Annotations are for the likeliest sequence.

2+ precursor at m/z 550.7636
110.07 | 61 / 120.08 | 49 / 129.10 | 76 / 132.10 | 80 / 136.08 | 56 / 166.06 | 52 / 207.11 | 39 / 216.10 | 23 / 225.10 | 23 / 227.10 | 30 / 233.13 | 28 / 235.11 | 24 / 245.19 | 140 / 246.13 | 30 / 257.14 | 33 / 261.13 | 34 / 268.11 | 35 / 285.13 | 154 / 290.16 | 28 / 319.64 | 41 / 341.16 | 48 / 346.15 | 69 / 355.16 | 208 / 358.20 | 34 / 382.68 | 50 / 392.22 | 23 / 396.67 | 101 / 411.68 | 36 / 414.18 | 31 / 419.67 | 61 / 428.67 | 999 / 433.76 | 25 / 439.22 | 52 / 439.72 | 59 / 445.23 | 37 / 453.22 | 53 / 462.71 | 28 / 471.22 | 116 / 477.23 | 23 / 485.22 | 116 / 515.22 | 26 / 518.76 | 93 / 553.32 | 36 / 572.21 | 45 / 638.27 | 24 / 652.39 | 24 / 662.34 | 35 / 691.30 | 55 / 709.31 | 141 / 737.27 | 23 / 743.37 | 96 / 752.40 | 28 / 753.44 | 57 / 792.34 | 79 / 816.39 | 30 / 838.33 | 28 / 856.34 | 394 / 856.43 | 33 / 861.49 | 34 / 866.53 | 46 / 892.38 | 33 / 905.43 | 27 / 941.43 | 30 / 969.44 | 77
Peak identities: 132.10 [y1], 245.19 [y2], 392.22 [y3], 816.39 [y7], 477.23 [y8++], 285.13 [b2], 414.18 [b3], 638.27 [b5], 319.64 [b5++], 709.31 [b6], 355.16 [b6++], 856.34 [b7], 428.67 [b7++], 485.22 [b8++], 752.40 [y7-CH4SO], 445.23 [y8-CH4SO++], 691.30 [b6-H2O], 346.15 [b6-H2O++], 792.34 [b7-CH4SO], 838.33 [b7-H2O], 419.67 [b7-H2O++], 905.43 [b8-CH4SO], 257.14 [a2], 518.76 [p-CH4SO++], 225.10 [HS internal], 233.13 [M[+15.9949]L-CO internal], 261.13 [M[+15.9949]L internal], 110.07 [immonium H], 120.08 [immonium F]
Match: FHEHSAM[+15.9949]LL [almost certain]
Calculated monoisotopic mass: 1099.5121 Da
Mass error: +0.5 ppm
Matched intensity: 66%
Backbone bonds with an ion: 7 of 8
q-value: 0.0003
Protein match: E3 ubiquitin-protein ligase RNF213 (RNF213, Q63HN8)
Protein's organism: Homo sapiens
Order not shown by the fragments: H4-S5

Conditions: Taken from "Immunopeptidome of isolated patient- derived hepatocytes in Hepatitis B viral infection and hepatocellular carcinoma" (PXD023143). Sampled organism(s): Homo sapiens. The study maps HLA class I peptides presented by primary hepatocytes isolated from liver tissue of patients with HBV infection and/or hepatocellular carcinoma, to find HBV-derived and tumour-associated antigen peptides for immunotherapy. Hepatocytes from tumour-free and tumour tissues were isolated without perfusion, HLA-I complexes were immunoprecipitated, and the eluted peptides were identified by LC-MS/MS. Experimental condition: extract: HLA-I bound peptides (immunoprecipitation). A protease was not used on the sample before the peptides were measured. The measurements used Orbitrap Fusion Lumos as the mass spectrometer and HCD for fragmentation.